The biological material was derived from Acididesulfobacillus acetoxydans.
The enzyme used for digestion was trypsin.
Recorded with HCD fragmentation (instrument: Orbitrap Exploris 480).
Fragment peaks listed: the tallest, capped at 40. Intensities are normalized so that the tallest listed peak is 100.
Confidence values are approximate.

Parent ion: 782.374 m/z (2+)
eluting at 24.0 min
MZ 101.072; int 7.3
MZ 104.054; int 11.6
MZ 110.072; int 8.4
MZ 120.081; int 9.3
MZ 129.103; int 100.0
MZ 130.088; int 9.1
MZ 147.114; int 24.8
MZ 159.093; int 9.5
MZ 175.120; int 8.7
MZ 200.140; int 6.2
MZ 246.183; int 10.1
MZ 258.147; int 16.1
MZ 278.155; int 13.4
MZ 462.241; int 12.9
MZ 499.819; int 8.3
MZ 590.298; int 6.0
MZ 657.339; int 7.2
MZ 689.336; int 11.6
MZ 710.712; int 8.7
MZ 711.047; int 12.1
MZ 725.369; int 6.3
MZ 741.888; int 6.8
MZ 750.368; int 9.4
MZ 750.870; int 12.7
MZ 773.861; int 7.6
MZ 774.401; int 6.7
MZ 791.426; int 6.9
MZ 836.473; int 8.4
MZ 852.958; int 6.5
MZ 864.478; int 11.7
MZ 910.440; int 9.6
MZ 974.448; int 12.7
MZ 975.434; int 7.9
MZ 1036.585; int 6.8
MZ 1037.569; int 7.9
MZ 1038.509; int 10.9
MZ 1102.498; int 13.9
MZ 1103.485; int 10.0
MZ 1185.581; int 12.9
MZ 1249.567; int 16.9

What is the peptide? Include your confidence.
DAKFQSYM[+15.9949]DALMK
How sure: 90%

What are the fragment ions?
147.114 = y1 +K | 278.155 = y2 +M | 974.448 = y8 | 1102.498 = y9 +Q | 1249.567 = y10 +F | 689.336 = y11^2+ +K | 462.241 = b4 | 590.298 = b5 +Q | 129.103 = y1-H2O | 130.088 = y1-NH3 | 910.440 = y8-CH4SO | 657.339 = y11-CH4SO^2+ | 750.368 = p-CH4SO^2+ | 773.861 = p-NH3^2+ | 101.072 = imm(Q) | 104.054 = imm(M) | 120.081 = imm(F) | 750.870 = p-CH4SO^2+ isotope

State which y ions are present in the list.
y1, y2, y8, y9, y10 and y11.

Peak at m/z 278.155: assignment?
The peak at m/z 278.155 belongs to y2, i.e. the last 2 residues (MK), charge 1+.

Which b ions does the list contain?
b4 and b5.

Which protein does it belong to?
peptidylprolyl isomerase (DEACI_0531, A0A8S0XV02), residues 286 to 298 (shared; other genes: 1).